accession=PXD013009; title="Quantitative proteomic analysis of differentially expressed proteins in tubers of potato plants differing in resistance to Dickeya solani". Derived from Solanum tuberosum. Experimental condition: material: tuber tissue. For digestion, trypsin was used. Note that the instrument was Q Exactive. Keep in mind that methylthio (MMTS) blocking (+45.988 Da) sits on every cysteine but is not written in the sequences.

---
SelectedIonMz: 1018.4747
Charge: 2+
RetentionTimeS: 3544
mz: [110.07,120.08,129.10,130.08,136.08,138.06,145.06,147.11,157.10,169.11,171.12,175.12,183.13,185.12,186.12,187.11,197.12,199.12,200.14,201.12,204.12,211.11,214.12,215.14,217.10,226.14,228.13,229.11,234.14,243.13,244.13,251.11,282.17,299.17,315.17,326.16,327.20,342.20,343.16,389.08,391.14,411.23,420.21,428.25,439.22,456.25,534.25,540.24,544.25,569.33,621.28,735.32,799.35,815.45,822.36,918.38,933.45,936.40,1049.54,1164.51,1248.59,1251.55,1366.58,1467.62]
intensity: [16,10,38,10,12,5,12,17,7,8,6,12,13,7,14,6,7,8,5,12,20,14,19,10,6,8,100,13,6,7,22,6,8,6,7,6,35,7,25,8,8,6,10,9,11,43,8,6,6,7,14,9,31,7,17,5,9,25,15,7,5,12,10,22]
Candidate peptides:
1. INVEITDSDINSNSNSEGK, firm
Calculated monoisotopic mass: 2034.9342 Da
Precursor error: +0.3 ppm
Cleavages seen: 13 of 18
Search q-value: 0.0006
From protein: AIG1-type G domain-containing protein (KY290_038469, A0ABQ7TYG5)
Location: 37-55
Species: Solanum tuberosum
Precursor neutral mass: 2034.935 Da
Fragment assignments:
* 129.10 = y1-H2O
* 200.14 = a2
* 211.11 = b2-NH3
* 214.12 = NV internal
* 215.14 = IT internal
* 228.13 = b2
* 315.17 = y3-H2O
* 327.20 = b3
* 342.20 = VEI internal
* 343.16 = NVE internal
* 420.21 = y4
* 428.25 = a4
* 439.22 = b4-NH3
* 456.25 = b4
* 534.25 = y5
* 569.33 = b5
* 621.28 = y6
* 735.32 = y7
* 822.36 = y8
* 918.38 = y9-H2O
* 936.40 = y9
* 1164.51 = y11
* 1251.55 = y12
* 1366.58 = y13
* 1467.62 = y14